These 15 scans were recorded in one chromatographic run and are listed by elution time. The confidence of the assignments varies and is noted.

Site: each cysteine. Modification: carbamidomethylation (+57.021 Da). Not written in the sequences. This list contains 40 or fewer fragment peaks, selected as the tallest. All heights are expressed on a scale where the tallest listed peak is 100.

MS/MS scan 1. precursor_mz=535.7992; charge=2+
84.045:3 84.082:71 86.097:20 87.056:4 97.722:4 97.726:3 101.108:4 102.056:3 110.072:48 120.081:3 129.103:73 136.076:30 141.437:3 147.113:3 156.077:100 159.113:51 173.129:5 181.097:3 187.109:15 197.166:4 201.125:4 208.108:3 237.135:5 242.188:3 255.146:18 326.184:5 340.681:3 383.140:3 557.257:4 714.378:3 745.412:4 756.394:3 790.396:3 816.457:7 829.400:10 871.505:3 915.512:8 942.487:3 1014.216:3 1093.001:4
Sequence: KLDSTTVAVH
Reliability: firm
Annotation:
84.045 3 none
84.082 71 imm. K-NH3
86.097 20 imm. L/I
87.056 4 none
97.722 4 none
97.726 3 none
101.108 4 a1+
102.056 3 none
110.072 48 imm. H
120.081 3 none
129.103 73 none
136.076 30 none
141.437 3 none
147.113 3 none
156.077 100 y1+
159.113 51 none
173.129 5 internal-TV-CO
181.097 3 none
187.109 15 none
197.166 4 none
201.125 4 internal-TV
208.108 3 none
237.135 5 y2-H2O+
242.188 3 b2+
255.146 18 y2+
326.184 5 y3+
340.681 3 none
383.140 3 none
557.257 4 none
714.378 3 y7+
745.412 4 b7+
756.394 3 none
790.396 3 none
816.457 7 b8+
829.400 10 y8+
871.505 3 none
915.512 8 b9+
942.487 3 y9+
1014.216 3 none
1093.001 4 none

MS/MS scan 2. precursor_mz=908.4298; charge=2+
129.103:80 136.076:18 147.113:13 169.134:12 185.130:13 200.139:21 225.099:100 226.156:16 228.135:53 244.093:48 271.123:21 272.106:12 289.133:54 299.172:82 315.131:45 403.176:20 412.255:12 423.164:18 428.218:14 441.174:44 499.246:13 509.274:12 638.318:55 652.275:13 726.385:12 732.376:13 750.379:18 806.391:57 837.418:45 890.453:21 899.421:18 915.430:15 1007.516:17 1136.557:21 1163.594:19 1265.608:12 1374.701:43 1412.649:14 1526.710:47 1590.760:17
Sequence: SHSEPNPFLPSVSDSSK at M+1
Reliability: fair
Annotation:
129.103 80 y1-H2O+
136.076 18 none
147.113 13 y1+
169.134 12 none
185.130 13 none
200.139 21 none
225.099 100 b2+
226.156 16 none
228.135 53 none
244.093 48 none
271.123 21 none
272.106 12 none
289.133 54 none
299.172 82 none
315.131 45 none
403.176 20 none
412.255 12 none
423.164 18 b4-H2O+
428.218 14 none
441.174 44 b4+
499.246 13 none
509.274 12 none
638.318 55 none
652.275 13 b6+
726.385 12 none
732.376 13 none
750.379 18 none
806.391 57 y8+
837.418 45 none
890.453 21 none
899.421 18 prec-NH3++
915.430 15 none
1007.516 17 none
1136.557 21 none
1163.594 19 y11+
1265.608 12 none
1374.701 43 y13+
1412.649 14 none
1526.710 47 none
1590.760 17 y15+

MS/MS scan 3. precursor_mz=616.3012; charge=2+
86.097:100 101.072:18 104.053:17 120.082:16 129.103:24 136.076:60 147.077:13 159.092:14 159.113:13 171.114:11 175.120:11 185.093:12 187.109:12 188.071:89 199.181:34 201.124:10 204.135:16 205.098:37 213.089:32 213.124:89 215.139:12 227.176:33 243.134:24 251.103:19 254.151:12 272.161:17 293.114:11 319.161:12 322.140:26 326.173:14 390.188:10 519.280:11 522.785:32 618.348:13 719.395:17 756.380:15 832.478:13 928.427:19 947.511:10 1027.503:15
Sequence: LGTYNGHGGAVW
Reliability: fair
Annotation:
86.097 100 imm. L/I
101.072 18 none
104.053 17 none
120.082 16 none
129.103 24 none
136.076 60 imm. Y
147.077 13 none
159.092 14 imm. W
159.113 13 none
171.114 11 b2+
175.120 11 none
185.093 12 none
187.109 12 none
188.071 89 none
199.181 34 none
201.124 10 none
204.135 16 none
205.098 37 y1+
213.089 32 none
213.124 89 none
215.139 12 none
227.176 33 none
243.134 24 none
251.103 19 none
254.151 12 b3-H2O+
272.161 17 b3+
293.114 11 none
319.161 12 none
322.140 26 internal-GTY
326.173 14 none
390.188 10 none
519.280 11 none
522.785 32 none
618.348 13 none
719.395 17 none
756.380 15 none
832.478 13 none
928.427 19 b10+
947.511 10 none
1027.503 15 b11+

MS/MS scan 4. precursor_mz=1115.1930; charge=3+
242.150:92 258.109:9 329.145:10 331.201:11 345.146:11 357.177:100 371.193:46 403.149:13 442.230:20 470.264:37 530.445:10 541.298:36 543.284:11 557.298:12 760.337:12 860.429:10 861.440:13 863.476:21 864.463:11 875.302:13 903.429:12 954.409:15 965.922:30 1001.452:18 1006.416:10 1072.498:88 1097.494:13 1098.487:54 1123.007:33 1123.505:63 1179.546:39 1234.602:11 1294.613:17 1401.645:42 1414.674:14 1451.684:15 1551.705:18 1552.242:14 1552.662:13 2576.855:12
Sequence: LQEAVTDEVIGQEPSSEEQNQKEQVQEDR at M+1
Reliability: fair
Annotation:
242.150 92 b2+
258.109 9 none
329.145 10 internal-QEA
331.201 11 none
345.146 11 none
357.177 100 internal-EQV
371.193 46 b3+
403.149 13 none
442.230 20 b4+
470.264 37 none
530.445 10 none
541.298 36 b5+
543.284 11 none
557.298 12 none
760.337 12 none
860.429 10 none
861.440 13 none
863.476 21 none
864.463 11 none
875.302 13 none
903.429 12 y7+
954.409 15 none
965.922 30 none
1001.452 18 none
1006.416 10 none
1072.498 88 none
1097.494 13 none
1098.487 54 none
1123.007 33 y19++
1123.505 63 y19++ 13C
1179.546 39 y20++
1234.602 11 none
1294.613 17 none
1401.645 42 none
1414.674 14 none
1451.684 15 none
1551.705 18 none
1552.242 14 none
1552.662 13 none
2576.855 12 none

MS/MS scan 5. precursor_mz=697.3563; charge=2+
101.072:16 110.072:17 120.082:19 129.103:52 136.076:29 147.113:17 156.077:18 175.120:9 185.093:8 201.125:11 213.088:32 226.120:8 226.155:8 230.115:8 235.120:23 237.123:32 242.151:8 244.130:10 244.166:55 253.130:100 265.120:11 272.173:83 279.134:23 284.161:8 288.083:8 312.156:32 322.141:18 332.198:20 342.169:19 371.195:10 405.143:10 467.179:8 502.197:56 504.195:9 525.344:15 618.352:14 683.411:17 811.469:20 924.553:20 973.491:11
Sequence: TYGVTTN(deam)GIVDPR
Reliability: tentative
Annotation:
101.072 16 none
110.072 17 none
120.082 19 none
129.103 52 none
136.076 29 imm. Y
147.113 17 none
156.077 18 none
175.120 9 y1+
185.093 8 none
201.125 11 none
213.088 32 none
226.120 8 none
226.155 8 none
230.115 8 none
235.120 23 none
237.123 32 a2+
242.151 8 none
244.130 10 none
244.166 55 none
253.130 100 none
265.120 11 b2+
272.173 83 y2+
279.134 23 none
284.161 8 none
288.083 8 none
312.156 32 internal-VDP
322.141 18 b3+
332.198 20 none
342.169 19 none
371.195 10 none
405.143 10 none
467.179 8 none
502.197 56 none
504.195 9 none
525.344 15 none
618.352 14 none
683.411 17 none
811.469 20 none
924.553 20 none
973.491 11 y9+

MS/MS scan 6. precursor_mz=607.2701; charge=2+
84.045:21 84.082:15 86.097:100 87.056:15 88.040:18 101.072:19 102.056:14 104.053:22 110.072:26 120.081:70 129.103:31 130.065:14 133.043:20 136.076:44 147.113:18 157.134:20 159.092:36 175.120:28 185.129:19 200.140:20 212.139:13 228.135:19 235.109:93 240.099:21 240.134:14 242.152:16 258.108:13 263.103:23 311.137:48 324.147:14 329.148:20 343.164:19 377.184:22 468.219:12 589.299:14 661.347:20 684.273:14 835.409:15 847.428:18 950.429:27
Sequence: DFDSCVDNLK at M+1
Reliability: tentative
Annotation:
84.045 21 none
84.082 15 imm. K-NH3
86.097 100 imm. L/I
87.056 15 imm. N
88.040 18 a1+
101.072 19 none
102.056 14 none
104.053 22 none
110.072 26 none
120.081 70 imm. F
129.103 31 y1-H2O+
130.065 14 none
133.043 20 imm. C(cam)
136.076 44 none
147.113 18 y1+
157.134 20 none
159.092 36 none
175.120 28 none
185.129 19 none
200.140 20 none
212.139 13 none
228.135 19 none
235.109 93 a2+
240.099 21 none
240.134 14 none
242.152 16 none
258.108 13 none
263.103 23 b2+
311.137 48 none
324.147 14 none
329.148 20 internal-VDN
343.164 19 internal-DNL
377.184 22 none
468.219 12 none
589.299 14 none
661.347 20 none
684.273 14 none
835.409 15 y7+
847.428 18 none
950.429 27 y8+

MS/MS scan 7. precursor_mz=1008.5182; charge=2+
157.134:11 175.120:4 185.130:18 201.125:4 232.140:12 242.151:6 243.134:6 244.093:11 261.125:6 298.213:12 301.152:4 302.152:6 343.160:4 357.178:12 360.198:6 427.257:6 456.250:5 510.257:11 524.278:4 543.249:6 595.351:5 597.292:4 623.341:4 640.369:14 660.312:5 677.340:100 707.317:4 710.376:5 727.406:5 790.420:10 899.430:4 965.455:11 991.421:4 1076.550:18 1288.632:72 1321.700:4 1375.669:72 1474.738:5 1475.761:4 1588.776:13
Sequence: AILENVSPDGTQLPGYQGR at M+1
Reliability: firm
Annotation:
157.134 11 a2+
175.120 4 y1+
185.130 18 b2+
201.125 4 none
232.140 12 y2+
242.151 6 internal-QL
243.134 6 internal-LE
244.093 11 internal-EN
261.125 6 none
298.213 12 b3+
301.152 4 internal-NVS
302.152 6 none
343.160 4 internal-ENV
357.178 12 internal-LEN
360.198 6 y3+
427.257 6 b4+
456.250 5 internal-LENV
510.257 11 none
524.278 4 b5-NH3+
543.249 6 none
595.351 5 none
597.292 4 none
623.341 4 b6-NH3+
640.369 14 b6+
660.312 5 y6-NH3+
677.340 100 y6+
707.317 4 none
710.376 5 b7-NH3+
727.406 5 b7+
790.420 10 y7+
899.430 4 none
965.455 11 none
991.421 4 none
1076.550 18 y10+
1288.632 72 y12+
1321.700 4 none
1375.669 72 y13+
1474.738 5 y14+
1475.761 4 b15-NH3+
1588.776 13 y15+

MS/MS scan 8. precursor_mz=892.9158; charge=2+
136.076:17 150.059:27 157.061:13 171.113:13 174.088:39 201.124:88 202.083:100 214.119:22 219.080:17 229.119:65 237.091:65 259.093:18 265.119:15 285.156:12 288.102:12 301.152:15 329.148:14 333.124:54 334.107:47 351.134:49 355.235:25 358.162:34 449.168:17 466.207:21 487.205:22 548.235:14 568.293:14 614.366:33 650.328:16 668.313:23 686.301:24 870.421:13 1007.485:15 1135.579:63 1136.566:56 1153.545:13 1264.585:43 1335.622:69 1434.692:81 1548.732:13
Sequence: DLEEQALAHEQAVNSM
Reliability: firm
Annotation:
136.076 17 none
150.059 27 y1+
157.061 13 none
171.113 13 internal-AV
174.088 39 internal-NS-CO
201.124 88 a2+
202.083 100 internal-NS
214.119 22 internal-VN
219.080 17 y2-H2O+
229.119 65 b2+
237.091 65 y2+
259.093 18 internal-EE
265.119 15 none
285.156 12 internal-AVN
288.102 12 none
301.152 15 internal-VNS
329.148 14 internal-EQA
333.124 54 y3-H2O+
334.107 47 y3-NH3+
351.134 49 y3+
355.235 25 none
358.162 34 b3+
449.168 17 none
466.207 21 internal-AHEQ
487.205 22 b4+
548.235 14 none
568.293 14 none
614.366 33 none
650.328 16 none
668.313 23 b12++
686.301 24 b6+
870.421 13 b8+
1007.485 15 b9+
1135.579 63 none
1136.566 56 none
1153.545 13 y11-NH3+
1264.585 43 b11+
1335.622 69 b12+
1434.692 81 b13+
1548.732 13 b14+

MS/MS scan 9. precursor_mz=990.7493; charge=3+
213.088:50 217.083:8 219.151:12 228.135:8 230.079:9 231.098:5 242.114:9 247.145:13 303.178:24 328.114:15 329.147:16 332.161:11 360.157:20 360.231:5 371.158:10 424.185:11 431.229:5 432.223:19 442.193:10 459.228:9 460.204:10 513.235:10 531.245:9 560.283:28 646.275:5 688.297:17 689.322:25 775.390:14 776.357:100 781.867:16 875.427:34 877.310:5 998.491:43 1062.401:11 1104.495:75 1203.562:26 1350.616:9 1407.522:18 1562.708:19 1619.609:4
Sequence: ASTEAADDDWETDPDFVNDVSEQEQR at M+1
Reliability: firm
Annotation:
213.088 50 internal-DP
217.083 8 internal-TD
219.151 12 internal-FV-CO
228.135 8 none
230.079 9 internal-ND
231.098 5 internal-TE
242.114 9 b3-H2O+
247.145 13 internal-FV
303.178 24 y2+
328.114 15 internal-DPD
329.147 16 internal-VND
332.161 11 none
360.157 20 internal-PDF
360.231 5 none
371.158 10 b4-H2O+
424.185 11 none
431.229 5 none
432.223 19 y3+
442.193 10 b5-H2O+
459.228 9 internal-PDFV
460.204 10 b5+
513.235 10 b6-H2O+
531.245 9 b6+
560.283 28 y4+
646.275 5 b7+
688.297 17 internal-PDFVND
689.322 25 y5+
775.390 14 none
776.357 100 y6+
781.867 16 y13++
875.427 34 y7+
877.310 5 none
998.491 43 none
1062.401 11 b10+
1104.495 75 y9+
1203.562 26 y10+
1350.616 9 y11+
1407.522 18 b13+
1562.708 19 y13+
1619.609 4 b15+

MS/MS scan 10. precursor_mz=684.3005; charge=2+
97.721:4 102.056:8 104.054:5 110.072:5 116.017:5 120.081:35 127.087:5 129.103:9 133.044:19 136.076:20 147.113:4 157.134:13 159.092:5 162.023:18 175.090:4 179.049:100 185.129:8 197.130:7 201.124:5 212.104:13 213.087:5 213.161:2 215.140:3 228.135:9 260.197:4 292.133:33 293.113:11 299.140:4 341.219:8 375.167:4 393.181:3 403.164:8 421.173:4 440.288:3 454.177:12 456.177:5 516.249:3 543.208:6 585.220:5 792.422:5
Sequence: ESGFLSYYEIC
Reliability: fair
Annotation:
97.721 4 none
102.056 8 a1+
104.054 5 none
110.072 5 none
116.017 5 none
120.081 35 imm. F
127.087 5 none
129.103 9 none
133.044 19 imm. C(cam)
136.076 20 imm. Y
147.113 4 none
157.134 13 none
159.092 5 none
162.023 18 none
175.090 4 none
179.049 100 y1+
185.129 8 none
197.130 7 none
201.124 5 internal-LS
212.104 13 none
213.087 5 none
213.161 2 none
215.140 3 none
228.135 9 none
260.197 4 none
292.133 33 y2+
293.113 11 internal-YE
299.140 4 none
341.219 8 none
375.167 4 none
393.181 3 none
403.164 8 b4-H2O+
421.173 4 b4+
440.288 3 none
454.177 12 none
456.177 5 internal-YYE
516.249 3 b5-H2O+
543.208 6 internal-SYYE
585.220 5 none
792.422 5 none

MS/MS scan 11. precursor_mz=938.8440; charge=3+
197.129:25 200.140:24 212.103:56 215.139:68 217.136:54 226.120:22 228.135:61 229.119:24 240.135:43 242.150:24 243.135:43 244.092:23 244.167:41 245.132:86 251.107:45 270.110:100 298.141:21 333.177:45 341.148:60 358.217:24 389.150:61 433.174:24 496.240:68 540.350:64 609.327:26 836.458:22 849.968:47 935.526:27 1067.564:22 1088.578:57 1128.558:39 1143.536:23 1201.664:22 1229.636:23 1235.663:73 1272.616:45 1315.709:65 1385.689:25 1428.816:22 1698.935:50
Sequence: KQVAIETEDNSGLLNIEDDLDKLLK at M+1
Reliability: good
Annotation:
197.129 25 none
200.140 24 none
212.103 56 none
215.139 68 none
217.136 54 none
226.120 22 none
228.135 61 none
229.119 24 none
240.135 43 b2-NH3+
242.150 24 none
243.135 43 none
244.092 23 none
244.167 41 none
245.132 86 none
251.107 45 none
270.110 100 none
298.141 21 none
333.177 45 none
341.148 60 none
358.217 24 none
389.150 61 none
433.174 24 none
496.240 68 none
540.350 64 b5+
609.327 26 none
836.458 22 none
849.968 47 none
935.526 27 none
1067.564 22 none
1088.578 57 y9+
1128.558 39 b10+
1143.536 23 none
1201.664 22 y10+
1229.636 23 y22++
1235.663 73 none
1272.616 45 b12+
1315.709 65 y11+
1385.689 25 b13+
1428.816 22 y12+
1698.935 50 none

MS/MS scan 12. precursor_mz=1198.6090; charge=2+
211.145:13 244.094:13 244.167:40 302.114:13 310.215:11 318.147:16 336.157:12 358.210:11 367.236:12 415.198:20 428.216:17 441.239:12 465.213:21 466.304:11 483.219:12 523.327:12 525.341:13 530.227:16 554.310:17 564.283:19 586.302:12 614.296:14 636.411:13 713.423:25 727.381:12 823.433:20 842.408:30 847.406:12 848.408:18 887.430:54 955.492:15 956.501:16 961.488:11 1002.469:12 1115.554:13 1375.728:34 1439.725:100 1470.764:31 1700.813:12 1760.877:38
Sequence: LAQDWLDIPQVLDPADM(ox)VNPK at M+2
Reliability: good
Also possible: LAQDWLDIPQVLDP(ox)ADMVNPK at M+2 [speculative]
Annotation, assuming the first:
211.145 13 internal-IP
244.094 13 internal-QD
244.167 40 y2+
302.114 13 internal-DW
310.215 11 none
318.147 16 none
336.157 12 none
358.210 11 y3+
367.236 12 none
415.198 20 internal-DWL
428.216 17 b4+
441.239 12 none
465.213 21 none
466.304 11 none
483.219 12 none
523.327 12 none
525.341 13 none
530.227 16 internal-DWLD
554.310 17 none
564.283 19 none
586.302 12 a5+
614.296 14 b5+
636.411 13 none
713.423 25 none
727.381 12 b6+
823.433 20 y8-CH4SO+
842.408 30 b7+
847.406 12 none
848.408 18 none
887.430 54 y8+
955.492 15 b8+
956.501 16 b8+ 13C
961.488 11 none
1002.469 12 y9+
1115.554 13 y10+
1375.728 34 b12-NH3+
1439.725 100 y13+
1470.764 31 none
1700.813 12 none
1760.877 38 none

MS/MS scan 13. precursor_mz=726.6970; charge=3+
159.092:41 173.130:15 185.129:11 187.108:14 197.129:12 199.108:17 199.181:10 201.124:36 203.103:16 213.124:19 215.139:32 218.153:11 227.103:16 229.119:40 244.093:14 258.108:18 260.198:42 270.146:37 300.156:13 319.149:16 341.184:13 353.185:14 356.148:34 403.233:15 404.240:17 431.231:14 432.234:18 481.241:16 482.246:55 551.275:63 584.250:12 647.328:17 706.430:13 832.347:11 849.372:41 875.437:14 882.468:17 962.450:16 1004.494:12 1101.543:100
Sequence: AGELDFSEILPEEVEEELK at M+2
Reliability: good
Annotation:
159.092 41 none
173.130 15 none
185.129 11 none
187.108 14 none
197.129 12 none
199.108 17 none
199.181 10 none
201.124 36 none
203.103 16 none
213.124 19 none
215.139 32 none
218.153 11 none
227.103 16 none
229.119 40 none
244.093 14 none
258.108 18 b3+
260.198 42 y2+
270.146 37 none
300.156 13 internal-GEL
319.149 16 none
341.184 13 none
353.185 14 b4-H2O+
356.148 34 internal-PEE
403.233 15 none
404.240 17 none
431.231 14 none
432.234 18 none
481.241 16 none
482.246 55 none
551.275 63 y9++
584.250 12 none
647.328 17 y5+
706.430 13 none
832.347 11 none
849.372 41 b8+
875.437 14 y7+
882.468 17 none
962.450 16 b9+
1004.494 12 y8+
1101.543 100 y9+

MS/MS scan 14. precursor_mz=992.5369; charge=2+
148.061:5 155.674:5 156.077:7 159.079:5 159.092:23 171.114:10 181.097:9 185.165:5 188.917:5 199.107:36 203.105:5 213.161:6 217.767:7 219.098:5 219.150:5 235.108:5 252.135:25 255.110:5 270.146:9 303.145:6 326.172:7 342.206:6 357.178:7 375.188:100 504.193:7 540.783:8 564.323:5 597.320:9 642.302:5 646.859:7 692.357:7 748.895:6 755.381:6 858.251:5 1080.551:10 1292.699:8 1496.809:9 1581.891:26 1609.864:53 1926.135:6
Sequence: LRPCDLPLDIVFGIPTAS
Reliability: good
Annotation:
148.061 5 none
155.674 5 none
156.077 7 none
159.079 5 y2-H2O+
159.092 23 none
171.114 10 internal-GI
181.097 9 internal-PT-H2O
185.165 5 internal-IV-CO
188.917 5 none
199.107 36 internal-PT
203.105 5 none
213.161 6 internal-IV
217.767 7 none
219.098 5 none
219.150 5 none
235.108 5 none
252.135 25 internal-PTA-H2O
255.110 5 none
270.146 9 internal-PTA
303.145 6 none
326.172 7 internal-DLP
342.206 6 none
357.178 7 y4-H2O+
375.188 100 y4+
504.193 7 none
540.783 8 b9++
564.323 5 none
597.320 9 b10++
642.302 5 b5+
646.859 7 b11++
692.357 7 y7+
748.895 6 b13++
755.381 6 b6+
858.251 5 none
1080.551 10 b9+
1292.699 8 b11+
1496.809 9 b13+
1581.891 26 a14+
1609.864 53 b14+
1926.135 6 none

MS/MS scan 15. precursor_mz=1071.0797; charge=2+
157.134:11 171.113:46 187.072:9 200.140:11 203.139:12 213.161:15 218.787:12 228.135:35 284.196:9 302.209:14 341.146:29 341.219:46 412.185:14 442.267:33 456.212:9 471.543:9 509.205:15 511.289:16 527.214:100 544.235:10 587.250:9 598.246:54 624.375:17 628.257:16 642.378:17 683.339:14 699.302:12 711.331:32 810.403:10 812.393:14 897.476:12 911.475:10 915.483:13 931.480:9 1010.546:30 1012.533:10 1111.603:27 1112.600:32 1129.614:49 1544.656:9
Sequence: NLLTSLGDTLTPDQADAIVAL
Reliability: good
Annotation:
157.134 11 none
171.113 46 internal-LG
187.072 9 internal-AD
200.140 11 a2+
203.139 12 y2+
213.161 15 internal-IV
218.787 12 none
228.135 35 b2+
284.196 9 y3-H2O+
302.209 14 y3+
341.146 29 internal-PDQ
341.219 46 b3+
412.185 14 internal-PDQA
442.267 33 b4+
456.212 9 none
471.543 9 none
509.205 15 none
511.289 16 b5-H2O+
527.214 100 internal-PDQAD
544.235 10 none
587.250 9 none
598.246 54 internal-PDQADA
624.375 17 b6-H2O+
628.257 16 none
642.378 17 b6+
683.339 14 none
699.302 12 none
711.331 32 none
810.403 10 none
812.393 14 none
897.476 12 b9-H2O+
911.475 10 none
915.483 13 b9+
931.480 9 none
1010.546 30 b10-H2O+
1012.533 10 y10+
1111.603 27 b11-H2O+
1112.600 32 b11-H2O+ 13C
1129.614 49 b11+
1544.656 9 none

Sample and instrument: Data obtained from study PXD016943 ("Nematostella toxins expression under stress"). The material is from Nematostella vectensis. Digest: trypsin. For these measurements the instrument was Q Exactive and fragmentation was done by HCD.